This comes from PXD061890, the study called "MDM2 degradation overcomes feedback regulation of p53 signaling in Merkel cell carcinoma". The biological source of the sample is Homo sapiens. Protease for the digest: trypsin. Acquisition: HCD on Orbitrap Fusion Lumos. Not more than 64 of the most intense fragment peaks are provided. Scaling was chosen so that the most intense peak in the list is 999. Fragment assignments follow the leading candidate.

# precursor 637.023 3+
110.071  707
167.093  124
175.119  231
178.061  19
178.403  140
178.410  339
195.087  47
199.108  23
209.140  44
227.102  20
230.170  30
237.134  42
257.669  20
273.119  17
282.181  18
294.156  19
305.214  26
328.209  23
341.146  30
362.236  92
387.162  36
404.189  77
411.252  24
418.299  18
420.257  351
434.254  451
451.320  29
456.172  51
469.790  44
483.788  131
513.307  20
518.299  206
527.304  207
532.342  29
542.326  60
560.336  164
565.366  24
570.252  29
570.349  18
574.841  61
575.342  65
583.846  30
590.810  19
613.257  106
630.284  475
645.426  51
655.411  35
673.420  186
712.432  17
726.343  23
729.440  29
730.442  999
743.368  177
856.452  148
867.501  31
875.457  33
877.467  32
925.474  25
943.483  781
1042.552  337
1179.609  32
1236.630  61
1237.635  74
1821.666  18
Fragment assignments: immonium H (110.071) | int GH-28 (167.093) | y1 (175.119) | int GH (195.087) | int PT (199.108) | int HV-28 (209.140) | int PE (227.102) | int HV (237.134) | y2-17 (273.119) | int GHV (294.156) | cleaved tag (305.214) | int PEN (341.146) | b1 (362.236) | y3-17 (387.162) | y3 (404.189) | b6(2+) (434.254) | int PEND (456.172) | b7(2+) (483.788) | b8-18(2+) (518.299) | b8(2+) (527.304) | a3 (532.342) | b3-18 (542.326) | b3 (560.336) | b9-18(2+) (574.841) | b9-18(2+) isotope (575.342) | b9(2+) (583.846) | y5-17 (613.257) | y5 (630.284) | a4 (645.426) | b4-18 (655.411) | b4 (673.420) | b5-18 (712.432) | y6-17 (726.343) | b5 (730.442) | y6 (743.368) | y7 (856.452) | b6 (867.501) | y8-18 (925.474) | y8 (943.483) | y9 (1042.552) | y10 (1179.609) | y11 (1236.630) | y11 isotope (1237.635)
Call: (tmtpro)-GPTLGHVSLLPENDR
Probability correct: 99%
Also possible: -
Chemical formula: C77[13C]7H138N22[15N]2O26
Intensity explained: 84%
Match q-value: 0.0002
Protein match: ATP-dependent zinc metalloprotease YME1L1 (YME1L1, Q96TA2)
Location: 625-639
Organism: Homo sapiens
Measured neutral mass: 1908.047 Da